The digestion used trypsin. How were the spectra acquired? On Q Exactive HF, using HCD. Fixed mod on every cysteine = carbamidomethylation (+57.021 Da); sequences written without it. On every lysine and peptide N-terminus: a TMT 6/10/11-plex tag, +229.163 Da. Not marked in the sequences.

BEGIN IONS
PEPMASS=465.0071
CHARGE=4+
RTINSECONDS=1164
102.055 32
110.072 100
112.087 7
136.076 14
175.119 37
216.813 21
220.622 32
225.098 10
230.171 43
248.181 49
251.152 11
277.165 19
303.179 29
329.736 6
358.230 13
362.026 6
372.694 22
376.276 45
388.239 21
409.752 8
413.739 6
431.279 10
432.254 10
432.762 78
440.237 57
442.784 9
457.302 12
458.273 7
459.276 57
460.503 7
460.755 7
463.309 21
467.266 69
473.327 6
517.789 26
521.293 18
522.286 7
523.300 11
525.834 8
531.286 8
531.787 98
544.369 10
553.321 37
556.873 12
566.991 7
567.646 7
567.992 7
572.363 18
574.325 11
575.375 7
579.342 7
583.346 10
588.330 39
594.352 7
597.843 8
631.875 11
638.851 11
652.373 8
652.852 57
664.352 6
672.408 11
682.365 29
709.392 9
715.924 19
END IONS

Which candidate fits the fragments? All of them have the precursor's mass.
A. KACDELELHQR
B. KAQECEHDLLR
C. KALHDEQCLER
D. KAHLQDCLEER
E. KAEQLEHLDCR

The answer is A, KACDELELHQR. The matched b and y ions number 14 for A, 2 for B, 2 for C, 2 for D and 4 for E.

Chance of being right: 99%
Identified fragments: 102.06 is imm(E) | 110.07 is imm(H) | 112.09 is imm(R-NH3) | 175.12 is y1 | 220.62 is y3(2+) | 230.17 is tag ion | 251.15 is int(LH) | 277.17 is y4(2+) | 303.18 is y2 | 329.74 is b2(2+) | 409.75 is b3(2+) | 440.24 is y3 | 460.50 is prec-H2O(4+) | 460.76 is prec-NH3(4+) | 467.27 is b4(2+) | 531.79 is b5(2+) | 553.32 is y4 | 588.33 is b6(2+) | 652.85 is b7(2+) | 664.35 is y5-H2O | 682.37 is y5 | 709.39 is b8(2+)